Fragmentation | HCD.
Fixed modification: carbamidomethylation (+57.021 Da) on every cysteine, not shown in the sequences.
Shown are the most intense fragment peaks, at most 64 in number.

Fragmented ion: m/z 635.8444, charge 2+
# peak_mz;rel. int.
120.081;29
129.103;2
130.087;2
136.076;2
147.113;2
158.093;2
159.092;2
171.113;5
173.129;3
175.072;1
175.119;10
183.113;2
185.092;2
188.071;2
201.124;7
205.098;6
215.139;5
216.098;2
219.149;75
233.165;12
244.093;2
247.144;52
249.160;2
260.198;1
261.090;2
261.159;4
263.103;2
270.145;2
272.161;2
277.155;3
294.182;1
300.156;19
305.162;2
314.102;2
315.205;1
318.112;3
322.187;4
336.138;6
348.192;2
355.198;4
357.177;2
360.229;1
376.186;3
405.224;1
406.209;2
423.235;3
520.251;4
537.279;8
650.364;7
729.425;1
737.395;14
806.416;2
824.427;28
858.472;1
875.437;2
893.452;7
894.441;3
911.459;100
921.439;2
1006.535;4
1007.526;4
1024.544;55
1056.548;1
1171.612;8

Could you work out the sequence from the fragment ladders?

The neutral mass calculated from the precursor m/z 635.8444 and charge 2+ is 1269.674 Da.

Take water plus a proton (19.018) as the start and read the y series from the C-terminus:
y1 175.119: +156.101 = R
y2 322.187: +147.068 = F
y3 423.235: +101.048 = T
y4 537.279: +114.044 = N
y5 650.364: +113.085 = L/I
y6 737.395: +87.031 = S
y7 824.427: +87.032 = S
y8 911.459: +87.032 = S
y9 1024.544: +113.085 = L/I
y10 1171.612: +147.068 = F
Whole peptide (MH+) minus the last y ion: 99.07 = V

Here is the b series, read from the N-terminus and starting from a proton (1.007):
b2 247.144: +246.137 = a gap (could be F + V, in either order)
b3 360.229: +113.085 = L/I

Result: VFISSSLNTFR, 1269.672 Da (calculated). The steps do not tell L from I, so the letters chosen there are not shown by the ladders.

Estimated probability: 0.99
Explained peaks: immonium F (120.081) | y1-17 (158.093) | int IS-28 (173.129) | int SS (175.072) | y1 (175.119) | int IS-18 (183.113) | int IS (201.124) | int NT (216.098) | a2 (219.149) | int FI-28 (233.165) | b2 (247.144) | int FI (261.159) | y2-17 (305.162) | y2 (322.187) | int FIS (348.192) | b3 (360.229) | y3-18 (405.224) | y3-17 (406.209) | y3 (423.235) | y4-17 (520.251) | y4 (537.279) | y5 (650.364) | y6 (737.395) | y7-18 (806.416) | y7 (824.427) | y8-18 (893.452) | y8-17 (894.441) | y8 (911.459) | y9-18 (1006.535) | y9-17 (1007.526) | y9 (1024.544) | y10 (1171.612)